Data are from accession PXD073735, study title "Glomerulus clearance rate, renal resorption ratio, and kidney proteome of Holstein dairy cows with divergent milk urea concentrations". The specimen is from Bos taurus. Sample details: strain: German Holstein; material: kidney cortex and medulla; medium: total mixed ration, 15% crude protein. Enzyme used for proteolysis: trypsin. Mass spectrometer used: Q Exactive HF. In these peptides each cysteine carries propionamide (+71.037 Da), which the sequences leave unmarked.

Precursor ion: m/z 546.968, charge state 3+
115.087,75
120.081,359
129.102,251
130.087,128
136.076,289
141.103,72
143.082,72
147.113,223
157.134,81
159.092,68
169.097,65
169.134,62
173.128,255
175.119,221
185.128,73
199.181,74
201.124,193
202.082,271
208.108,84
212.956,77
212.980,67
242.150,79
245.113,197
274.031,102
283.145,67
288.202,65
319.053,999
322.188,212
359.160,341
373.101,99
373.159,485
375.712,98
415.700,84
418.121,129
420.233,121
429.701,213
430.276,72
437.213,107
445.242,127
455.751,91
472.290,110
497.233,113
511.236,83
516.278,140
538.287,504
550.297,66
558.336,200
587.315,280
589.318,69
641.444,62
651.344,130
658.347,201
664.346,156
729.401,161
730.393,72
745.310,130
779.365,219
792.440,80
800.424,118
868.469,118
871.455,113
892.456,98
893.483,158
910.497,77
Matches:
1) LAGASPATVAAAAAAGSGPK [0.90]
Share of listed intensity explained: 20%; Bonds covered: 10 of 19; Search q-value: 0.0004
Explained peaks: y1 +K at 147.11, y5 at 445.24, y6 +A at 516.28, y7 +A at 587.32, y8 +A at 658.35, y10 +AA at 800.42, y11 +A at 871.46, b2 +LA at 185.13, b3 +G at 242.15, b11 at 910.50, y1-H2O at 129.10, y1-NH3 at 130.09, b7-H2O at 550.30, b8-H2O at 651.34, a2 at 157.13